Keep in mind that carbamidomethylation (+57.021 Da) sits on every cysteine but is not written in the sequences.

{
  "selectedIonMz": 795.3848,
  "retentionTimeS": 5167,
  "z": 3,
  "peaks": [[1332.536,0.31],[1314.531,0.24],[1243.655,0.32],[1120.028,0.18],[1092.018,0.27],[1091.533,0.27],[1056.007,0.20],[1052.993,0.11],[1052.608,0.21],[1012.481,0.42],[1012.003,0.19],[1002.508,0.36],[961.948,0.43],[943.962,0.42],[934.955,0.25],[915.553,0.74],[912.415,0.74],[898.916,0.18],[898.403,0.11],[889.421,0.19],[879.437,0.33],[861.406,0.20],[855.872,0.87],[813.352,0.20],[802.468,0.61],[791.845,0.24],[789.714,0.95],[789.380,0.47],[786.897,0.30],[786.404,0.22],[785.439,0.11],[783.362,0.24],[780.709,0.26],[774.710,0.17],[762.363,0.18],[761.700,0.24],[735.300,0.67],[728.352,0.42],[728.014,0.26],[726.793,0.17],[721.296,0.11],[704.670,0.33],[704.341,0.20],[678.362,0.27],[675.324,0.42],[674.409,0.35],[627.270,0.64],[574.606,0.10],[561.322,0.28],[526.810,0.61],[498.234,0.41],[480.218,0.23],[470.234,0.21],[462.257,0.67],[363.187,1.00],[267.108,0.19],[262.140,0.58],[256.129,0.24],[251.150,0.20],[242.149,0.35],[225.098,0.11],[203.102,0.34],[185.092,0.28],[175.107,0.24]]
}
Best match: TTASHEWSESSEHLQLVVTDK
P(correct): 0.99
Lower-ranked matches: none found
Elemental formula: C102H158N28O38
Calculated monoisotopic mass: 2383.1292 Da
Mass error: +1.4 ppm
Intensity explained: 79%
Cleavages seen: 16 of 20
Measured neutral mass: 2383.133 Da
Residues the ladder does not order: S8-E9, S10-E12, D20-K21
Peaks accounted for: 175.107 [a2], 185.092 [b2-H2O], 203.102 [b2], 225.098 [internal SH], 242.149 [internal LQ], 251.150 [internal HL], 256.129 [b3-H2O], 262.140 [y2], 267.108 [internal HE], 363.187 [y3], 462.257 [y4], 470.234 [a5], 480.218 [b5-H2O], 498.234 [b5], 526.810 [y9²⁺], 561.322 [y5], 627.270 [b6], 674.409 [y6], 678.362 [y12²⁺], 704.341 [y18³⁺], 704.670 [y18³⁺ M+1], 735.300 [b13²⁺], 761.700 [y20³⁺], 785.439 [y7-NH3], 786.404 [y14²⁺], 789.380 [p-H2O³⁺], 789.714 [p-NH3³⁺], 791.845 [b14²⁺], 802.468 [y7], 813.352 [b7], 855.872 [b15²⁺], 879.437 [y15²⁺], 912.415 [b16²⁺], 915.553 [y8], 934.955 [y16-H2O²⁺], 943.962 [y16²⁺], 961.948 [b17²⁺], 1012.481 [y17²⁺], 1052.608 [y9], 1052.993 [b19-H2O²⁺], 1056.007 [y18²⁺], 1091.533 [y19²⁺], 1314.531 [b12-H2O], 1332.536 [b12]

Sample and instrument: Taxonomy: Homo sapiens. Recorded for this sample: material: peripheral blood mononuclear cell nuclear extract; treatment: none (nuclear proteome); extract: nuclear extract, FASP digest; method: label-free, SAX fractionation; fraction: SAX pH 4. Digestion enzyme: trypsin. The peptide ions were fragmented by HCD.